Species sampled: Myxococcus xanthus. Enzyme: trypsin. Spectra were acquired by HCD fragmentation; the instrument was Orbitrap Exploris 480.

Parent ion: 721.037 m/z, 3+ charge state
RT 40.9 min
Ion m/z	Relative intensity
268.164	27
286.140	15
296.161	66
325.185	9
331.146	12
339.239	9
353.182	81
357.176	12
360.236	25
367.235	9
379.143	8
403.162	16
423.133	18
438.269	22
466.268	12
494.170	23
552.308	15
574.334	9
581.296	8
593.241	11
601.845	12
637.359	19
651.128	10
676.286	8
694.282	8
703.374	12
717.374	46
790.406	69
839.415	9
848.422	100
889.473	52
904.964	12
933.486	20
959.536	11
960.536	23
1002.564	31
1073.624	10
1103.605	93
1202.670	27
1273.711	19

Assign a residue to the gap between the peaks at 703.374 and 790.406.
Spacing 87.032 -> serine (S), residue mass 87.032.

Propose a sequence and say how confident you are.
[Gln->pyro-Glu]-QLAGLDFC[Carbamidomethyl]AVTLVSEVDGKR [99%]

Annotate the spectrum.
268.16 a3; 286.14 GLD internal; 296.16 b3; 325.19 a4; 331.15 C[Carbamidomethyl]AV internal; 353.18 b4; 357.18 AGLD internal; 360.24 y3; 379.14 FC[Carbamidomethyl]A internal; 423.13 DFC[Carbamidomethyl] internal; 438.27 a5; 466.27 b5; 494.17 DFC[Carbamidomethyl]A internal; 552.31 y10^2; 574.33 y5; 581.30 b6; 601.85 y11^2; 637.36 y12^2; 703.37 y6; 717.37 y13^2; 790.41 y7; 839.42 y15-H2O^2; 848.42 y15^2; 889.47 y8; 904.96 y16^2; 1002.56 y9; 1103.61 y10; 1202.67 y11; 1273.71 y12

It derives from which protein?
diguanylate cyclase (HNV28_36875, A0A7Y4IR32), residues 404 to 423 (not unique: other genes encoding it, 1).

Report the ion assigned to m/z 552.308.
The identity of the m/z 552.308 peak is y10^2: the last 10 residues (TLVSEVDGKR), charge 2+.